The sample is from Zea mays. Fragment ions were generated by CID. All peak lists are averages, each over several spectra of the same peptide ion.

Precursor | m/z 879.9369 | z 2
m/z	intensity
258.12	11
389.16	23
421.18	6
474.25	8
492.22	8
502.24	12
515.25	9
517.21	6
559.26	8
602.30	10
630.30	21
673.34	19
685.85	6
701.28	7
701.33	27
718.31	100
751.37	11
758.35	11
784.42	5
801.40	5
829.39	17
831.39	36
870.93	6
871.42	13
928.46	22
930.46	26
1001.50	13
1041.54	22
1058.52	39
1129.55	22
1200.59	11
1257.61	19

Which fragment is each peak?
421.18 y3 +C[+57.0215]NK | 492.22 y4 +A | 718.31 y6 +PE | 831.39 y7 +I | 930.46 y8 +V | 1001.50 y9 +A | 1058.52 y10 +G | 1129.55 y11 +A | 1200.59 y12 +A | 1257.61 y13 +G | 685.85 y14²⁺ +L | 751.37 y15²⁺ +M | 258.12 b2 +WA | 389.16 b3 +M | 502.24 b4 +L | 559.26 b5 +G | 630.30 b6 +A | 701.33 b7 +A | 758.35 b8 +G | 829.39 b9 +A | 928.46 b10 +V | 1041.54 b11 +I | 701.28 y6-NH3 | 474.25 a4 | 602.30 a6 | 673.34 a7 | 801.40 a9

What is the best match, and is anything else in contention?
WAMLGAAGAVIPEAC[+57.0215]NK
How sure: near certain, 99%